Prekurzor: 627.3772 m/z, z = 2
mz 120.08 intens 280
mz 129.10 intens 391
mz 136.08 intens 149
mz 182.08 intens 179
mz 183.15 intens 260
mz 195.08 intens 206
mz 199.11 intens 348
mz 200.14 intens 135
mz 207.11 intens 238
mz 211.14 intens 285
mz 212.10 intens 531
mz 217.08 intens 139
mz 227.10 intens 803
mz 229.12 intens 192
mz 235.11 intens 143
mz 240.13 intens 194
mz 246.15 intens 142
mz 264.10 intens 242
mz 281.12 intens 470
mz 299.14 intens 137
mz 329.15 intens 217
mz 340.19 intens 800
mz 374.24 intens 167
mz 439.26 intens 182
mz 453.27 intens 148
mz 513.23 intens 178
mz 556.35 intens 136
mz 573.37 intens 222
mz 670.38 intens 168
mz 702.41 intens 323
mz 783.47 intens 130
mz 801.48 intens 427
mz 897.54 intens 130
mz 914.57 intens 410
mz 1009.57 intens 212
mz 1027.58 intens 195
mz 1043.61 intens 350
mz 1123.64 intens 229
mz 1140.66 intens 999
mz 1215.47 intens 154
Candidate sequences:
1. LPELVEKAKNL: 0.99
Elemental formula: C57H100N14O17
Mass error: +0.6 ppm
Matched intensity: 61%
Bonds covered: 8 of 10
Taxon: Caenorhabditis elegans
Ion assignments:
1140.66  y10
227.10  PE internal
340.19  b3
801.48  y7
914.57  y8
1043.61  y9
199.11  PE-CO internal
702.41  y6
211.14  b2
183.15  a2
1123.64  y10-NH3
573.37  y5
229.12  y2-NH3
439.26  PELV internal
374.24  y3
453.27  b4
246.15  y2
556.35  y5-NH3
200.14  KA internal
783.47  y7-H2O
897.54  y8-NH3

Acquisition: Taxonomy: Caenorhabditis elegans. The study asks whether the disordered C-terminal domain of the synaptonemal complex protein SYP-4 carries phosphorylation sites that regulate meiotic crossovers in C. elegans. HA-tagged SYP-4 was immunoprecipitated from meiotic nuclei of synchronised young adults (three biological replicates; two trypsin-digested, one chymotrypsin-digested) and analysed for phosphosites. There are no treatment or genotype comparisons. The digestion used chymotrypsin.